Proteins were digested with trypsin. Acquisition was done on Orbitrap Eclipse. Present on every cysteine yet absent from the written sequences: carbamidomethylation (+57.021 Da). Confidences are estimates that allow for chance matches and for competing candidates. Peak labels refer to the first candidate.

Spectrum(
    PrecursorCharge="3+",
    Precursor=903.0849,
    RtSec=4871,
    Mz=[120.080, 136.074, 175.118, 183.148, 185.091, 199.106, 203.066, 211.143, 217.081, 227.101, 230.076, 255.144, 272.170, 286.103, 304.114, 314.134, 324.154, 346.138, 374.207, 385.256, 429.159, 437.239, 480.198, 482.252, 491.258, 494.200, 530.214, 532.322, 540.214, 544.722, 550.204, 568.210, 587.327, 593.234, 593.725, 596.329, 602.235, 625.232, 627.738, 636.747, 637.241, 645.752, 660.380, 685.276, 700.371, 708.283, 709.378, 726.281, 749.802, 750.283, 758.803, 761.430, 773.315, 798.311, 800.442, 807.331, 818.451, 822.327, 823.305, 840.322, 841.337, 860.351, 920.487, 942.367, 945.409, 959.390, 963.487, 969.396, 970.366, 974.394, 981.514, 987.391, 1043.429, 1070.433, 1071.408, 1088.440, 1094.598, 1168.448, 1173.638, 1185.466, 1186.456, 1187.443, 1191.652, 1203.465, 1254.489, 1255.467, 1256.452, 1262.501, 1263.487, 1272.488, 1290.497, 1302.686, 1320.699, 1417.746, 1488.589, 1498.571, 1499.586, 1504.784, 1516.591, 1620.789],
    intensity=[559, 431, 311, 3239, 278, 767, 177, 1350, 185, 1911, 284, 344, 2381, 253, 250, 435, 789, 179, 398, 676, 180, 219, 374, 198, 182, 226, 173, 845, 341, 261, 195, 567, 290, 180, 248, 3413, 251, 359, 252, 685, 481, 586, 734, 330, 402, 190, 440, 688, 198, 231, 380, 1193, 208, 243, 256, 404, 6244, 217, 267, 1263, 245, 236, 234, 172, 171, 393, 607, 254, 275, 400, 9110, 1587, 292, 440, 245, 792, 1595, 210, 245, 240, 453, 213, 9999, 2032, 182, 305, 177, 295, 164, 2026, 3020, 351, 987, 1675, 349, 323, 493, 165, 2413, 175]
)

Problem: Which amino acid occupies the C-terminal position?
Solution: The residue is arginine (R).

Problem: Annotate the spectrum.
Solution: 175.118 y1 +R, 272.170 y2 +P, 385.256 y3 +L, 532.322 y4 +F, 660.380 y5 +Q, 761.430 y6 +T, 818.451 y7 +G, 981.514 y8 +Y, 491.258 y8 2+, 1094.598 y9 +I, 1191.652 y10 +P, 596.329 y10 2+, 1320.699 y11 +E, 1417.746 y12 +P, 709.378 y12 2+, 1504.784 y13 +S, 230.076 b2 +ND, 568.210 b5 +NSH, 625.232 b6 +G, 726.281 b7 +T, 840.322 b8 +N, 987.391 b9 +F, 494.200 b9 2+, 1088.440 b10 +T, 544.722 b10 2+, 1203.465 b11 +D, 602.235 b11 2+, 1290.497 b12 +S, 645.752 b12 2+, 1516.591 b14 +PE, 758.803 b14 2+, 807.331 b15 2+ +P, 255.144 y2-NH3, 800.442 y7-H2O, 482.252 y8-H2O 2+, 1173.638 y10-H2O, 587.327 y10-H2O 2+, 1302.686 y11-H2O, 700.371 y12-H2O 2+, 550.204 b5-H2O, 304.114 b6-H2O 2+, 970.366 b9-NH3, 1070.433 b10-H2O, 1071.408 b10-NH3, 593.234 b11-H2O 2+, 593.725 b11-NH3 2+, 1272.488 b12-H2O, 636.747 b12-H2O 2+, 637.241 b12-NH3 2+, 685.276 b13-H2O 2+, 1498.571 b14-H2O, 749.802 b14-H2O 2+, 750.283 b14-NH3 2+, 540.214 a5, 959.390 a9, 1262.501 a12, 1488.589 a14, 183.148 PI-CO internal, 185.091 SP internal, 199.106 PE-CO internal, 203.066 DS internal, 211.143 PI internal, 217.081 TD internal, 227.101 PE internal, 314.134 SPE internal, 324.154 PEP internal, 374.207 PIY internal, 429.159 DSPE internal, 437.239 PEPI internal, 120.080 imm(F), 136.074 imm(Y), 1499.586 b14-H2O isotope

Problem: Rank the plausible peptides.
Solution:
#1 NDNSHGTNFTDSPEPIYGTQFLPR, 99%

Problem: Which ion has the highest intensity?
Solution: m/z 1191.652 = y10; the last 10 residues (PIYGTQFLPR), charge 1+.

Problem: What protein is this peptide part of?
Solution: Sulfite reductase [ferredoxin], chloroplastic (SIR, Q75NZ0, Pisum sativum), residues 253 to 276; number of other genes with the same peptide: 1.

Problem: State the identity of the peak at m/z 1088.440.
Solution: The ion b10 gives the peak at m/z 1088.440; it corresponds to the first 10 residues (NDNSHGTNFT), charge 1+.